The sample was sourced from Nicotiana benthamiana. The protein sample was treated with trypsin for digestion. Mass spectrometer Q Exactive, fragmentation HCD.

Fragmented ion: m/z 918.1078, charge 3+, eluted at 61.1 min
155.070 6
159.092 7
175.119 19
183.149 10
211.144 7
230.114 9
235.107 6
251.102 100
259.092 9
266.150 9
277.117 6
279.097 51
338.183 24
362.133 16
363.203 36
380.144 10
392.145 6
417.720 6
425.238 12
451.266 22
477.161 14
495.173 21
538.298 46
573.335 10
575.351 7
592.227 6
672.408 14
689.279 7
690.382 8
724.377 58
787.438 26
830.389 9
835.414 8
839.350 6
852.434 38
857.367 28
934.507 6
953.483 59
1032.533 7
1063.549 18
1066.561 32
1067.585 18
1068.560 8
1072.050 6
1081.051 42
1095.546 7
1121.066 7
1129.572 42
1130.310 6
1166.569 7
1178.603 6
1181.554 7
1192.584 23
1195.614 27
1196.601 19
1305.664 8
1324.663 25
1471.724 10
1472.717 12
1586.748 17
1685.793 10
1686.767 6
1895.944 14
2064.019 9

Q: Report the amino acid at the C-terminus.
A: Arginine, written R.

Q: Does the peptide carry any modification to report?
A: No, there is none to report.

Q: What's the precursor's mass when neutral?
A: Mass (neutral) 2751.302 Da, computed as (m/z − 1.00728) × 3.

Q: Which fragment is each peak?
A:
| m/z | ion |
|---|---|
| 175.119 | y1 +R |
| 338.183 | y2 +Y |
| 451.266 | y3 +L |
| 538.298 | y4 +S |
| 724.377 | y5 +W |
| 852.434 | y6 +Q |
| 953.483 | y7 +T |
| 1066.561 | y8 +L |
| 1195.614 | y9 +E |
| 1324.663 | y10 +E |
| 1471.724 | y11 +F |
| 1586.748 | y12 +D |
| 1685.793 | y13 +V |
| 1895.944 | y15 +PL |
| 2064.019 | y17 +PA |
| 1032.533 | y17(2+) |
| 1081.051 | y18(2+) +P |
| 1129.572 | y19(2+) +P |
| 279.097 | b2 +DY |
| 380.144 | b3 +T |
| 495.173 | b4 +D |
| 592.227 | b5 +P |
| 689.279 | b6 +P |
| 857.367 | b8 +PA |
| 1166.569 | b11 +PLV |
| 1686.767 | b15 |
| 835.414 | y6-NH3 |
| 417.720 | y6-H2O(2+) |
| 1072.050 | y18-H2O(2+) |
| 1121.066 | y19-NH3(2+) |
| 362.133 | b3-H2O |
| 477.161 | b4-H2O |
| 839.350 | b8-H2O |
| 251.102 | a2 |
| 183.149 | internal PL-CO |
| 211.144 | internal PL |
| 230.114 | internal TQ |
| 259.092 | internal EE |
| 266.150 | internal PPA |
| 277.117 | internal FE |
| 363.203 | internal PPPA |
| 392.145 | internal DFE |
| 425.238 | internal PLVD |
| 573.335 | internal PPPAPL |
| 575.351 | internal PPAPLV |
| 159.092 | Imm-W |
| 1472.717 | y11+i |

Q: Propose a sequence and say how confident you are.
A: DYTDPPPAPLVDFEELTQWSLYR
Confidence: almost certain

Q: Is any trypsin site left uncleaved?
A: Zero.

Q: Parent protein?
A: Aquaporin PIP2-4 (LOC104229290, A0A1U7WNQ1, Nicotiana sylvestris), residues 19 to 41; number of other genes with the same peptide: 1.

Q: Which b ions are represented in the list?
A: b2, b3, b4, b5, b6, b8, b11 and b15.

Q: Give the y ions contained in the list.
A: y1, y2, y3, y4, y5, y6, y7, y8, y9, y10, y11, y12, y13, y15, y17, y18 and y19.